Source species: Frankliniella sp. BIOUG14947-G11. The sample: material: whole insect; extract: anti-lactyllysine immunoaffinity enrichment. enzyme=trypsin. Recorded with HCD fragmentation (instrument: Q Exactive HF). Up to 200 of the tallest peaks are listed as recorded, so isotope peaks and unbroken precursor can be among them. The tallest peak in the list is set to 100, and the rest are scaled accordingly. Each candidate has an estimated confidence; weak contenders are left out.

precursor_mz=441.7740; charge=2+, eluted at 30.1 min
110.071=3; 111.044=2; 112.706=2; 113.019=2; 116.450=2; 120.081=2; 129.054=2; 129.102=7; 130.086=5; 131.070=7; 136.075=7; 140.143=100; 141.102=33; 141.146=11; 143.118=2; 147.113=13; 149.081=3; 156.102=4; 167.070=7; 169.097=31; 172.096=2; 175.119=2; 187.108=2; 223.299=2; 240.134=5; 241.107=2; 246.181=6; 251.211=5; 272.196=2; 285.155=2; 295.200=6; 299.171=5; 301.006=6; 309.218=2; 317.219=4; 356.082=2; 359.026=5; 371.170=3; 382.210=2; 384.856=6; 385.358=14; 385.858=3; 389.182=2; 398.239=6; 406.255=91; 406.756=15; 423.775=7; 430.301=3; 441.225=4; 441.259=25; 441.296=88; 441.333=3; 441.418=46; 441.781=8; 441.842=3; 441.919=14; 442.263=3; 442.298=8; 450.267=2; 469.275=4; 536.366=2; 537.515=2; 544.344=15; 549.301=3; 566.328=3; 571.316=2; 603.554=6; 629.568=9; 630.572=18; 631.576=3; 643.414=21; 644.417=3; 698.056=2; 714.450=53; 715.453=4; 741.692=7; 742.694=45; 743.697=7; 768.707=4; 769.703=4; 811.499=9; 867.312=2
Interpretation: APAVNLAVK (0.99)
Calculated monoisotopic mass: 881.5335 Da | Mass error: -0.0 ppm | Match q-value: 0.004 | Termini: one end was not made by the enzyme | Order taken from the database: none
Fragment annotation: 129.102 [y1-H2O]; 130.086 [y1-NH3]; 141.102 [a2]; 147.113 [y1]; 169.097 [b2]; 240.134 [b3]; 246.181 [y2]; 285.155 [internal-AVN]; 299.171 [internal-NLA]; 317.219 [y3]; 382.210 [internal-PAVN]; 398.239 [internal-AVNL]; 406.255 [y8^2]; 406.756 [y8^2 iso1]; 430.301 [y4]; 544.344 [y5]; 549.301 [b6-NH3]; 566.328 [b6]; 643.414 [y6]; 644.417 [y6 iso1]; 714.450 [y7]; 715.453 [y7 iso1]; 811.499 [y8]